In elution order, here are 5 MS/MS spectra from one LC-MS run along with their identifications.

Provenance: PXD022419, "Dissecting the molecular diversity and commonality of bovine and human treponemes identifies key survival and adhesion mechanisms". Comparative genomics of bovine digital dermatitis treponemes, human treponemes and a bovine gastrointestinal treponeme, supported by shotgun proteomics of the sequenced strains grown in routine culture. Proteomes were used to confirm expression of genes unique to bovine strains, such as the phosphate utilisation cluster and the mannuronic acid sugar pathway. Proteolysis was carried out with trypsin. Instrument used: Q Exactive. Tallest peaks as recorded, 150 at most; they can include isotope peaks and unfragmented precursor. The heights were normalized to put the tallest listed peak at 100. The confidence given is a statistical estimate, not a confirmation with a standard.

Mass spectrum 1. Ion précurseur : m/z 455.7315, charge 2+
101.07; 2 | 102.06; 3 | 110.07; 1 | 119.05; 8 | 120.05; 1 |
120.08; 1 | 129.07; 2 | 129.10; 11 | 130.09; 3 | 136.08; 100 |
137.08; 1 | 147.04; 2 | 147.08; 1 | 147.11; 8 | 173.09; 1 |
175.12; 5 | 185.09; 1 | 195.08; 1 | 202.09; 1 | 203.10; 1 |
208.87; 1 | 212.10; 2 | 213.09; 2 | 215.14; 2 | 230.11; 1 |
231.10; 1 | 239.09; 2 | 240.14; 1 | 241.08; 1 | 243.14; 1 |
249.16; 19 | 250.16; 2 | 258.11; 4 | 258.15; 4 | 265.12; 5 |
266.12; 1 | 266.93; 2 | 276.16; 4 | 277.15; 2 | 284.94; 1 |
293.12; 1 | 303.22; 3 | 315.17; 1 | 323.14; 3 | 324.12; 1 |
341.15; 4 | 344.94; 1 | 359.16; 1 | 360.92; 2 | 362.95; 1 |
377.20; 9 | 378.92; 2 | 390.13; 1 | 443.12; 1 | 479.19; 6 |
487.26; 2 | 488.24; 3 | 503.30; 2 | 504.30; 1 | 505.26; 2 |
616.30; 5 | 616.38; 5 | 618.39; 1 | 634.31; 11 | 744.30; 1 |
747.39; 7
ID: YLEQTEK - 0.99
Formula: C40H63N9O15
Cleavages seen: 6 of 6
Precursor neutral mass: 909.448 Da
Ions assigned: 101.07 -> Q immonium, 102.06 -> E immonium, 129.10 -> y1-H2O, 130.09 -> y1-NH3, 136.08 -> Y immonium, 137.08 -> Y immonium isotope, 147.11 -> y1, 203.10 -> internal TE-CO, 212.10 -> internal QT-H2O, 213.09 -> internal TE-H2O, 215.14 -> internal LE-CO, 230.11 -> internal QT, 231.10 -> internal TE, 243.14 -> internal LE, 249.16 -> a2, 250.16 -> a2 isotope, 258.11 -> internal EQ, 258.15 -> y2-H2O, 276.16 -> y2, 277.15 -> b2, 341.15 -> internal EQT-H2O, 359.16 -> internal EQT, 377.20 -> y3, 487.26 -> y4-H2O, 488.24 -> y4-NH3, 505.26 -> y4, 616.30 -> y5-H2O, 634.31 -> y5, 747.39 -> y6

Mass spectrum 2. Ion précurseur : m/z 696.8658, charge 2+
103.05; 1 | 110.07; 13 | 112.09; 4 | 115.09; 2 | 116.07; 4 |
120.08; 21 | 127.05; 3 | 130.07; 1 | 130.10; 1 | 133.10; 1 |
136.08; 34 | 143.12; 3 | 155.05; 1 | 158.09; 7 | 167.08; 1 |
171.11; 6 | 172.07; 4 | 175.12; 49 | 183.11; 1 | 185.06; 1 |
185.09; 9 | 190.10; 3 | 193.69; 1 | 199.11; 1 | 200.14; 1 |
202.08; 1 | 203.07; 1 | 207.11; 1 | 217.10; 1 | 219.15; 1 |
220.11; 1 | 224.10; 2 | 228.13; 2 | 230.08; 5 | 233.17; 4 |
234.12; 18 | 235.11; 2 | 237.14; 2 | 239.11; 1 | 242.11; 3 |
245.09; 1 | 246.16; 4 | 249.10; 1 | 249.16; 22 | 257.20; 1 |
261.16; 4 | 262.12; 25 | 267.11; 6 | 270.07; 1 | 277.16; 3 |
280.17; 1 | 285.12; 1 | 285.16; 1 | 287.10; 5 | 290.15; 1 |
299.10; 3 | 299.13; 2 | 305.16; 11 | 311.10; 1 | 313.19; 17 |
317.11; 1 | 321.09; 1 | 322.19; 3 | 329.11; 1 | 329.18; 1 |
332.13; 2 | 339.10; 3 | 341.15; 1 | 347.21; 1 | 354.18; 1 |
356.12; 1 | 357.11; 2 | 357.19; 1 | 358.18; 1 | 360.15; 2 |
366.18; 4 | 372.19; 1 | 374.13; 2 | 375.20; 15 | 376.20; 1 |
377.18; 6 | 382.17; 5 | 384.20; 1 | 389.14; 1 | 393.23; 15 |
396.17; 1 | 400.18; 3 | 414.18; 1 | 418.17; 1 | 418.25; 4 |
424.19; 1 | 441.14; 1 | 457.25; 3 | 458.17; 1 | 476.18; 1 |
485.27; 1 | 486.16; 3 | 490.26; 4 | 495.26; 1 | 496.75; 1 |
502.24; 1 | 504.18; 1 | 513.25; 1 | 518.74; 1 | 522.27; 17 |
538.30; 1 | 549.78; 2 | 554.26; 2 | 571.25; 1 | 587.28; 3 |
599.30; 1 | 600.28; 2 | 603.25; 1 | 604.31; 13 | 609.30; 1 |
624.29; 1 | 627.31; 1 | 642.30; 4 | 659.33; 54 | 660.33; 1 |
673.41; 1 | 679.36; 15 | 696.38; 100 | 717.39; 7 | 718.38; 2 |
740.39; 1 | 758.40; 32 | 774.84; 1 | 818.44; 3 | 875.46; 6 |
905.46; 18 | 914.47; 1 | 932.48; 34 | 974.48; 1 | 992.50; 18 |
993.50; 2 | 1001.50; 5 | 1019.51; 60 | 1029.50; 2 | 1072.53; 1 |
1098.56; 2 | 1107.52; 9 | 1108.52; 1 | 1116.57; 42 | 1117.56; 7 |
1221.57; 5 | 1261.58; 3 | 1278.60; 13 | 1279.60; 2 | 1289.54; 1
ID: YLPSGGTINISDR - 0.99
Formula: C60H97N17O21
Cleavages seen: 11 of 12
Precursor neutral mass: 1391.717 Da
Ions assigned: 112.09 -> R-NH3 immonium, 136.08 -> Y immonium, 158.09 -> y1-NH3, 175.12 -> y1, 202.08 -> internal SGG, 224.10 -> internal PSG-H2O, 242.11 -> internal PSG, 249.16 -> a2, 277.16 -> b2, 290.15 -> y2, 299.13 -> internal PSGG, 329.18 -> internal TIN, 360.15 -> y3-NH3, 377.18 -> y3, 490.26 -> y4, 549.78 -> y11-H2O++, 587.28 -> y5-NH3, 604.31 -> y5, 717.39 -> y6, 818.44 -> y7, 875.46 -> y8, 914.47 -> y9-H2O, 932.48 -> y9, 1001.50 -> y10-H2O, 1019.51 -> y10, 1098.56 -> y11-H2O, 1116.57 -> y11
Probable second peptide in the scan: IGNDSFVHEFAR [z=2] - 171.11 -> b2, 246.16 -> y2, 285.16 -> b3, 393.23 -> y3, 400.18 -> b4, 522.27 -> y4, 659.33 -> y5, 758.40 -> y6, 905.46 -> y7, 992.50 -> y8, 1107.52 -> y9, 1221.57 -> y10

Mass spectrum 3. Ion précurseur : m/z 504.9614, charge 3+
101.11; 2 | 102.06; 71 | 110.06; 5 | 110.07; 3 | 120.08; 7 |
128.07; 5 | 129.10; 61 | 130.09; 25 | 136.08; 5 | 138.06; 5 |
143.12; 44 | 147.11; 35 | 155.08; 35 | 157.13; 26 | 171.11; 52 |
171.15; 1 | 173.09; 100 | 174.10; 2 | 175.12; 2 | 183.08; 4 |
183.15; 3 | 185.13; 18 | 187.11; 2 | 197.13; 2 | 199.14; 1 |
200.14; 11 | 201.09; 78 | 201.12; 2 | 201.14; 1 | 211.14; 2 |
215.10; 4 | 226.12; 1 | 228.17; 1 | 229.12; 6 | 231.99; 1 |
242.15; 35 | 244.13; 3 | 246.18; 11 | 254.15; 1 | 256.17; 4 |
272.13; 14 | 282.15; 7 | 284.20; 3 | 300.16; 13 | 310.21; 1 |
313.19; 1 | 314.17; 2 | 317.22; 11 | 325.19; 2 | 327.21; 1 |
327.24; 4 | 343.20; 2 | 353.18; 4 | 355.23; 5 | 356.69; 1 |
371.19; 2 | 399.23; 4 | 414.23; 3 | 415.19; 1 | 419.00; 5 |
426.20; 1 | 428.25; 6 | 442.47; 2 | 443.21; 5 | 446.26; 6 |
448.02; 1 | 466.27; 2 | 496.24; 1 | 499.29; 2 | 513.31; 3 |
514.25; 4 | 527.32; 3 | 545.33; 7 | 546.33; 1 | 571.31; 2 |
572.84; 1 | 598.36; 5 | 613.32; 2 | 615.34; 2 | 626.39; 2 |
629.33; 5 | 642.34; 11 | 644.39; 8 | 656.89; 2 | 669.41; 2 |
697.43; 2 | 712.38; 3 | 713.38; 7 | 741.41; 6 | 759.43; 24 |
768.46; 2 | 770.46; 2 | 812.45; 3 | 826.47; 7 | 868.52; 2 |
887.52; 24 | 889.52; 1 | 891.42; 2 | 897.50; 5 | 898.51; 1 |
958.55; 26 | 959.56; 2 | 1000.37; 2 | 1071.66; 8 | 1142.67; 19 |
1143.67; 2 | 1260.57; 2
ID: AEAVALAKDVVEAVK - 0.99
Formula: C67H117N17O22
Cleavages seen: 12 of 14
Precursor neutral mass: 1511.862 Da
Ions assigned: 101.11 -> K immonium, 102.06 -> E immonium, 129.10 -> y1-H2O, 130.09 -> y1-NH3, 143.12 -> internal AV-CO, 147.11 -> y1, 157.13 -> internal AL-CO, 171.11 -> internal AV, 171.15 -> internal VV-CO, 173.09 -> a2, 174.10 -> a2 isotope, 183.08 -> b2-H2O, 185.13 -> internal AL, 187.11 -> internal DV-CO, 199.14 -> internal VV, 200.14 -> internal AK, 201.09 -> b2, 201.12 -> internal VE-CO, 201.14 -> internal AK isotope, 215.10 -> internal DV, 228.17 -> y2-H2O, 229.12 -> internal VE, 242.15 -> internal AVA, 244.13 -> a3, 246.18 -> y2, 256.17 -> internal ALA, 272.13 -> b3, 282.15 -> internal EAV-H2O, 284.20 -> internal VAL, 300.16 -> internal EAV, 314.17 -> internal DVV, 317.22 -> y3, 343.20 -> a4, 353.18 -> b4-H2O, 355.23 -> internal AVAL, 371.19 -> b4, 399.23 -> internal VVEA, 414.23 -> internal AKDV, 428.25 -> y4-H2O, 443.21 -> internal DVVE, 446.26 -> y4, 499.29 -> prec-NH3+++, 527.32 -> y5-H2O, 545.33 -> y5, 546.33 -> y5 isotope, 626.39 -> y6-H2O, 644.39 -> y6, 656.89 -> y13++, 741.41 -> y7-H2O, 759.43 -> y7, 887.52 -> y8, 958.55 -> y9, 959.56 -> y9 isotope, 1142.67 -> y11, 1143.67 -> y11 isotope

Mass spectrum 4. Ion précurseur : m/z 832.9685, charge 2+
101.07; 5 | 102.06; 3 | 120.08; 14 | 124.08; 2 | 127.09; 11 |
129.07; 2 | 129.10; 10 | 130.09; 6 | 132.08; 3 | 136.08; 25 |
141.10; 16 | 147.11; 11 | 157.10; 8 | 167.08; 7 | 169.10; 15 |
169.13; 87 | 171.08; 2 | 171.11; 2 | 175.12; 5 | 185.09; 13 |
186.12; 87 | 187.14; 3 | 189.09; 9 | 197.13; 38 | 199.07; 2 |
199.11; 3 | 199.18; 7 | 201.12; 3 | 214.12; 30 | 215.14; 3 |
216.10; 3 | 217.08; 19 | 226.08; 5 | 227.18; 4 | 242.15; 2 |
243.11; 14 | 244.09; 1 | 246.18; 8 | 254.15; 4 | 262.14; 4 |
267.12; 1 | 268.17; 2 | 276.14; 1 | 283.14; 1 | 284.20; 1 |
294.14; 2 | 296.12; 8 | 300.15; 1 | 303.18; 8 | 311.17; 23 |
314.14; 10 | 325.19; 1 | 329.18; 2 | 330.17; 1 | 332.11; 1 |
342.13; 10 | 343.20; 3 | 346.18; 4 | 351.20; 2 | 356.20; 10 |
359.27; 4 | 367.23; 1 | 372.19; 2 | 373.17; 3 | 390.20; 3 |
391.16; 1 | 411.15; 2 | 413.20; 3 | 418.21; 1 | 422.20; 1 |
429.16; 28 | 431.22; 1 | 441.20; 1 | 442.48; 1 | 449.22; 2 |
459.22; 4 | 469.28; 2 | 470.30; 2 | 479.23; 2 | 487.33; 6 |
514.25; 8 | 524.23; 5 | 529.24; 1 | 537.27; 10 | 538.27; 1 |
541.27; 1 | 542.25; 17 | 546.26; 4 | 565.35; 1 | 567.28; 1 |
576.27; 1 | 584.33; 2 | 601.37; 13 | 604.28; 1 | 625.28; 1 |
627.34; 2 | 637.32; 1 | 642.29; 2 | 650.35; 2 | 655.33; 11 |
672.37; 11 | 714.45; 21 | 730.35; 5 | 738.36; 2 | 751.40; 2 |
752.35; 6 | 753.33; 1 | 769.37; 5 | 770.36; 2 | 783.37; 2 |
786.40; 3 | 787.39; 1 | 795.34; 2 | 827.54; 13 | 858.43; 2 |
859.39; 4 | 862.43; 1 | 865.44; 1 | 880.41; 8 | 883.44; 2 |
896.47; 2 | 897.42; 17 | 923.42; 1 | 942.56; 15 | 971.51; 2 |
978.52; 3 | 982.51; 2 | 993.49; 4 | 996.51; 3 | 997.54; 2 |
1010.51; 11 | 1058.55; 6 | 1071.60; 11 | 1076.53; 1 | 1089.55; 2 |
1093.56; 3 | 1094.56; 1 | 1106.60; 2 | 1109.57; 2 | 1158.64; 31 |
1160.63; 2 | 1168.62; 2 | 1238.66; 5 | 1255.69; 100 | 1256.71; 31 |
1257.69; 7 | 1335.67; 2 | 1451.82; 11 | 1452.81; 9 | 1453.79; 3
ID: NVPVPSEDILNQIVK - 0.99
Formula: C74H125N19O24
Cleavages seen: 13 of 14
Precursor neutral mass: 1663.922 Da
Ions assigned: 101.07 -> Q immonium, 102.06 -> E immonium, 129.10 -> y1-H2O, 130.09 -> y1-NH3, 147.11 -> y1, 186.12 -> a2, 214.12 -> b2, 246.18 -> y2, 294.14 -> b3-NH3, 296.12 -> internal PSE-H2O, 311.17 -> b3, 314.14 -> internal PSE, 332.11 -> internal SED, 356.20 -> internal LNQ, 359.27 -> y3, 413.20 -> internal VPSE, 429.16 -> internal PSED, 469.28 -> internal ILNQ, 470.30 -> y4-NH3, 487.33 -> y4, 542.25 -> internal PSEDI, 601.37 -> y5, 655.33 -> internal PSEDIL, 714.45 -> y6, 827.54 -> y7, 942.56 -> y8, 1071.60 -> y9, 1158.64 -> y10, 1238.66 -> y11-NH3, 1255.69 -> y11, 1451.82 -> y13, 1452.81 -> y13 isotope
Probable second peptide in the scan: LGLATPEDVYFDSYETM[+15.9949]QDAGR [z=3] - 171.11 -> b2, 175.12 -> y1, 284.20 -> b3, 303.18 -> y3, 418.21 -> y4, 546.26 -> y5

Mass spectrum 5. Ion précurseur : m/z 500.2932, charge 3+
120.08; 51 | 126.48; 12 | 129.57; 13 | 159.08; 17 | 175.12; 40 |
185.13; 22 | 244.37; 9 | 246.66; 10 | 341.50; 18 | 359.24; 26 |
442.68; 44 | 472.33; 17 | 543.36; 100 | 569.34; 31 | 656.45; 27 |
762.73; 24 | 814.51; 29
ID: TGGLADAVSALALALR - 0.90
Formula: C65H115N19O21
Cleavages seen: 7 of 15
Precursor neutral mass: 1497.858 Da
Ions assigned: 159.08 -> b2, 175.12 -> y1, 185.13 -> internal LA, 359.24 -> y3, 472.33 -> y4, 543.36 -> y5, 656.45 -> y6, 814.51 -> y8